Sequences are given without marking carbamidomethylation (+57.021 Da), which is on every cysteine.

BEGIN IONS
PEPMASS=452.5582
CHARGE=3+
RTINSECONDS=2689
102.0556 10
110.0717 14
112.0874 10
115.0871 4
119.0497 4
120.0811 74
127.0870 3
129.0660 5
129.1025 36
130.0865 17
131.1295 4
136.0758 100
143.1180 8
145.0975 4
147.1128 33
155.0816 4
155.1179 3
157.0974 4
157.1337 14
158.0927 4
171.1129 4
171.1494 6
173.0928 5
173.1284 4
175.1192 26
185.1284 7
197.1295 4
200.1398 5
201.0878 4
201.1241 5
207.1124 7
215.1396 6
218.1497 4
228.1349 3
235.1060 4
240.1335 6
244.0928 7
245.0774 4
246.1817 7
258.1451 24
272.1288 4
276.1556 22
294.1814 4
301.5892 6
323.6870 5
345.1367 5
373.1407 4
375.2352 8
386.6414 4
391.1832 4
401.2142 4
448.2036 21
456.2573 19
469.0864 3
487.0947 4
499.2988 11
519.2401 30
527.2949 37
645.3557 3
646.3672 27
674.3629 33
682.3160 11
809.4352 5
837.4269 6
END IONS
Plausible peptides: {"VRAEAFYAGDEK": 0.99}
Modifications: none
Formula: C60H90N16O20
Calculated monoisotopic mass: 1354.6517 Da
Explained intensity: 71%
Bond coverage: 8 of 11
Species: Caenorhabditis elegans
Measured neutral mass: 1354.653 Da
Order not fixed by the main ion series: V1-E4
Identified fragments: 102.0556 [E immonium], 112.0874 [R-NH3 immonium], 120.0811 [b2-NH3²⁺], 129.0660 [internal-AG], 129.1025 [y1-H2O], 130.0865 [y1-NH3], 136.0758 [Y immonium], 147.1128 [y1], 173.0928 [internal-AE-CO], 201.0878 [internal-AE], 207.1124 [internal-YA-CO], 235.1060 [internal-YA], 244.0928 [internal-AGD], 245.0774 [internal-DE], 258.1451 [y2-H2O], 276.1556 [y2], 391.1832 [y3], 448.2036 [y4], 456.2573 [b4], 499.2988 [a5], 519.2401 [y5], 527.2949 [b5], 646.3672 [a6], 674.3629 [b6], 809.4352 [a7], 837.4269 [b7]

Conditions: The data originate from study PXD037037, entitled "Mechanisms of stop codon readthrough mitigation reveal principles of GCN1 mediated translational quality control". Organisms in this study: Caenorhabditis elegans and Homo sapiens. Protease used: trypsin. The mass spectrometer used was Q Exactive HF, with HCD as the fragmentation method.